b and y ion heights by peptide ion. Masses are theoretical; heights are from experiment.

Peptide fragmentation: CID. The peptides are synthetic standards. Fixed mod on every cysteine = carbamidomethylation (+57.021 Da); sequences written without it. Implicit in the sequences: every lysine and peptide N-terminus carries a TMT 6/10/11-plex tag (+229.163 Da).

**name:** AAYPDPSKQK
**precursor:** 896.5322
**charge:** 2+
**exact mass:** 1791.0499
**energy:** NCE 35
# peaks
747.387: 1.00 <b5>
1045.677: 0.97 <y5>
523.342: 0.37 <y5++>
1257.757: 0.33 <y7>
535.308: 0.32 <b3>
746.432: 0.16 <y9++>
710.914: 0.12 <y8++>
861.592: 0.12 <y3>
372.244: 0.11 <b2>
376.276: 0.09 <y1>
1420.820: 0.09 <y8>
708.898: 0.08 <b9++>
629.382: 0.06 <y7++>
844.440: 0.06 <b6>
1491.857: 0.05 <y9>
301.207: 0.04 <b1>
504.334: 0.03 <y2>
931.472: 0.02 <b7>
948.624: 0.02 <y4>
1160.704: 0.02 <y6>
1416.789: 0.02 <b9>
632.361: 0.01 <b4>
1288.730: 0.01 <b8>

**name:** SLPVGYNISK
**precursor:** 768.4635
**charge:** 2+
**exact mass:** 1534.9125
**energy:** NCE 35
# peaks
1106.641: 1.00 <y8>
430.286: 0.35 <b2>
910.520: 0.25 <y6>
317.202: 0.21 <b1>
463.308: 0.15 <y2>
626.407: 0.14 <b4>
690.435: 0.12 <y4>
1219.725: 0.09 <y9>
960.535: 0.08 <b7>
1073.619: 0.08 <b8>
376.276: 0.07 <y1>
576.392: 0.07 <y3>
846.492: 0.07 <b6>
1160.651: 0.07 <b9>
610.366: 0.05 <y9++>
683.429: 0.05 <b5>
853.498: 0.05 <y5>
1009.588: 0.04 <y7>
553.824: 0.03 <y8++>
527.339: 0.02 <b3>

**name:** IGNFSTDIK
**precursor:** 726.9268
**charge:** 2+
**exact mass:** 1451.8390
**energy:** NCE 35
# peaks
964.494: 1.00 <b7>
489.360: 0.80 <y2>
1110.599: 0.24 <y8>
376.276: 0.15 <y1>
792.466: 0.13 <y5>
1077.578: 0.11 <b8>
514.319: 0.10 <b3>
661.387: 0.09 <b4>
939.535: 0.09 <y6>
343.254: 0.07 <b1>
705.434: 0.06 <y4>
604.387: 0.05 <y3>
748.419: 0.05 <b5>
1053.578: 0.05 <y7>
849.467: 0.04 <b6>
400.276: 0.03 <b2>

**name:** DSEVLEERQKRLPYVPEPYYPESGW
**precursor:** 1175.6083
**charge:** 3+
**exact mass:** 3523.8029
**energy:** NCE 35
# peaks
1264.200: 1.00 <b17++>
1312.179: 0.64 <y19++>
1475.789: 0.58 <b20++>
1590.814: 0.33 <y24++>
575.246: 0.31 <y5>
902.467: 0.30 <b6>
1101.618: 0.29 <b14++>
1151.152: 0.27 <b15++>
998.425: 0.25 <y8>
1394.258: 0.24 <b19++>
1247.658: 0.20 <y18++>
738.309: 0.15 <y6>
1031.509: 0.14 <b7>
561.272: 0.12 <b3>
773.424: 0.12 <b5>
1224.521: 0.12 <y10>
915.018: 0.11 <b11++>
660.340: 0.10 <b4>
836.967: 0.08 <b10++>
971.560: 0.07 <b12++>
1482.776: 0.07 <y22++>
1199.678: 0.05 <b16++>
1433.242: 0.05 <y21++>
1547.298: 0.05 <y23++>
1583.705: 0.05 <y13>
1127.468: 0.04 <y9>
1323.589: 0.04 <y11>
1660.864: 0.04 <b24++>
345.197: 0.03 <b1>
1187.611: 0.03 <b8>
1376.700: 0.03 <y20++>
1588.837: 0.03 <b22++>
432.229: 0.02 <b2>
594.309: 0.02 <b8++>
658.338: 0.02 <b9++>
901.373: 0.02 <y7>
1315.669: 0.02 <b9>
1852.891: 0.02 <y15>
349.151: 0.01 <y3>
1020.086: 0.01 <b13++>
1105.578: 0.01 <y16++>
1696.789: 0.01 <y14>

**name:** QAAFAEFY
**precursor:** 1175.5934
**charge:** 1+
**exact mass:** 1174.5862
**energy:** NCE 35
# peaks
847.451: 1.00 <b6>
994.520: 0.71 <b7>
647.371: 0.42 <b4>
718.409: 0.41 <b5>
500.303: 0.29 <b3>
429.266: 0.16 <b2>
358.229: 0.10 <b1>

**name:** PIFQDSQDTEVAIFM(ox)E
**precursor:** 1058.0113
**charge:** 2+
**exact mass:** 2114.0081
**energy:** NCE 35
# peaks
1673.858: 1.00 <b13>
442.164: 0.73 <y3>
1489.737: 0.42 <b11>
1675.716: 0.42 <y14>
1560.774: 0.32 <b12>
626.285: 0.23 <y5>
555.248: 0.19 <y4>
725.354: 0.19 <y6>
1285.562: 0.19 <y11>
1390.669: 0.18 <b10>
917.493: 0.16 <b6>
955.444: 0.14 <y8>
830.461: 0.12 <b5>
1820.927: 0.12 <b14>
854.396: 0.08 <y7>
1045.552: 0.08 <b7>
1261.626: 0.08 <b9>
587.375: 0.07 <b3>
715.434: 0.07 <b4>
1160.578: 0.07 <b8>
440.307: 0.05 <b2>
1198.530: 0.04 <y10>
295.096: 0.03 <y2>
1400.589: 0.01 <y12>
1528.647: 0.01 <y13>

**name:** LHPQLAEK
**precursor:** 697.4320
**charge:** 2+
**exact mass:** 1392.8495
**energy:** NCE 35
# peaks
914.551: 1.00 <y6>
480.313: 0.56 <b2>
343.254: 0.30 <b1>
376.276: 0.19 <y1>
1051.610: 0.15 <y7>
576.355: 0.13 <y3>
689.440: 0.12 <y4>
526.309: 0.11 <y7++>
818.509: 0.09 <b5>
817.498: 0.08 <y5>
505.318: 0.07 <y2>
457.779: 0.06 <y6++>
889.546: 0.06 <b6>
1018.588: 0.06 <b7>
345.223: 0.03 <y4++>
577.366: 0.03 <b3>
705.424: 0.02 <b4>

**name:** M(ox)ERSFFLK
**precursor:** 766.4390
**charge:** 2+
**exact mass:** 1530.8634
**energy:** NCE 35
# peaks
513.819: 1.00 <y6++>
376.276: 0.73 <y1>
1156.602: 0.58 <b7>
1026.630: 0.53 <y6>
870.529: 0.37 <y5>
489.360: 0.32 <y2>
506.248: 0.32 <b2>
578.805: 0.26 <b7++>
662.349: 0.24 <b3>
783.497: 0.21 <y4>
377.206: 0.15 <b1>
636.428: 0.14 <y3>
1155.672: 0.13 <y7>
1043.518: 0.10 <b6>
375.194: 0.06 <b4++>
896.450: 0.05 <b5>
749.381: 0.04 <b4>
522.263: 0.01 <b6++>

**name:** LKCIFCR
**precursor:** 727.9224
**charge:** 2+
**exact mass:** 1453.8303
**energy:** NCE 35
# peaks
560.851: 1.00 <b5++>
640.867: 0.86 <b6++>
1280.726: 0.69 <b6>
700.512: 0.64 <b2>
1112.591: 0.52 <y6>
595.302: 0.44 <y4>
755.333: 0.42 <y5>
1120.695: 0.42 <b5>
487.317: 0.35 <b4++>
973.627: 0.33 <b4>
556.799: 0.30 <y6++>
482.218: 0.28 <y3>
860.543: 0.21 <b3>
343.254: 0.19 <b1>
335.150: 0.09 <y2>

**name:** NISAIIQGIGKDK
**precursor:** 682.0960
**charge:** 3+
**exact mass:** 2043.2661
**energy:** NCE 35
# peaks
835.006: 1.00 <b12++>
376.276: 0.49 <y1>
794.495: 0.40 <y11++>
728.450: 0.36 <b5>
538.347: 0.26 <y6++>
615.366: 0.26 <b4>
658.919: 0.25 <y8++>
905.582: 0.25 <y4>
841.534: 0.21 <b6>
344.213: 0.20 <b1>
453.295: 0.18 <y4++>
777.493: 0.18 <b11++>
457.297: 0.14 <b2>
851.037: 0.14 <y12++>
1075.688: 0.13 <y6>
602.377: 0.12 <y7++>
969.593: 0.11 <b7>
491.303: 0.10 <y2>
544.329: 0.10 <b3>
715.461: 0.10 <y9++>
750.979: 0.08 <y10++>
509.837: 0.07 <y5++>
1026.615: 0.07 <b8>
1139.699: 0.06 <b9>
424.784: 0.04 <y3++>
848.561: 0.04 <y3>
1203.746: 0.04 <y7>
1316.830: 0.04 <y8>
1018.666: 0.03 <y5>
1196.720: 0.01 <b10>
1429.914: 0.01 <y9>